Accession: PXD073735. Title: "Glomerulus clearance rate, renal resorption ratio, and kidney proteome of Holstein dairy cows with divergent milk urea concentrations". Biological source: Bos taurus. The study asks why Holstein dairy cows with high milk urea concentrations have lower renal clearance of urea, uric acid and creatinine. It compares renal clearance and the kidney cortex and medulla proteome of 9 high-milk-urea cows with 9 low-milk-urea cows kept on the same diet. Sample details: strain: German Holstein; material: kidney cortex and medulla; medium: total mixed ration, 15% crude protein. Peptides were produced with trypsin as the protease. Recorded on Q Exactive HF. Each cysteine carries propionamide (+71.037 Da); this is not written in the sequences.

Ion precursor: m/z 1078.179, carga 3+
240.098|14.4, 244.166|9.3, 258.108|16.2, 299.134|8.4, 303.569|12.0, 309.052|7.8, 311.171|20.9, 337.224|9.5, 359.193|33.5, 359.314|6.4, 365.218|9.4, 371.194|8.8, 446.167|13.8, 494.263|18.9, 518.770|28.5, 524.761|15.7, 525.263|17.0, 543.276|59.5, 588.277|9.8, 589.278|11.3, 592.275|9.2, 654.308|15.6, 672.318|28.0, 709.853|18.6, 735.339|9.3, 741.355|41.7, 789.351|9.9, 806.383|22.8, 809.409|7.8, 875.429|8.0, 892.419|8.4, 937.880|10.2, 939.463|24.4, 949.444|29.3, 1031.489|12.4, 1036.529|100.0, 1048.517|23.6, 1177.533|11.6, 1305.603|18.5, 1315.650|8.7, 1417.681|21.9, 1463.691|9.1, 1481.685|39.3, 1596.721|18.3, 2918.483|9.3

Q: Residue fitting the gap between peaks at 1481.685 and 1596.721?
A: The distance between the peaks is 115.036, which fits the residue mass of aspartate (D), 115.027.

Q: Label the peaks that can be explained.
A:
y3 +PDK: 359.19
y5 +PS: 543.28
y6 +E: 672.32
y9 +PGI: 939.46
y10 +P: 1036.53
y10²⁺: 518.77
y14: 1481.69
y14²⁺: 741.36
y15 +D: 1596.72
b3 +NPV: 311.17
b5 +NY: 588.28
b6 +F: 735.34
b7 +A: 806.38
b8 +E[+14.0157]: 949.44
b9 +V: 1048.52
b10 +E: 1177.53
b11 +Q: 1305.60
y5-H2O: 525.26
y6-H2O: 654.31
y14-H2O: 1463.69
b7-NH3: 789.35
b9-NH3: 1031.49
internal EQ-H2O: 240.10
internal EQ: 258.11
internal PSN: 299.13
internal PPGI: 365.22
internal EQL: 371.19
internal PSNM[+15.9949]: 446.17
internal PPGIE: 494.26

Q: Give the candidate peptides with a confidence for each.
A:
#1 NPVNYFAE[+14.0157]VEQLAFDPSNM[+15.9949]PPGIEPSPDK [90%]

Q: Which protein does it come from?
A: Catalase (CAT, P00432), residues 321 to 349.

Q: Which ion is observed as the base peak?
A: The signal at m/z 1036.529 corresponds to y10, namely the last 10 residues (PPGIEPSPDK), charge 1+.

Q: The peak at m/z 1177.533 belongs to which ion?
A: The signal at m/z 1177.533 is annotated b10: the first 10 residues (NPVNYFAEVE), charge 1+.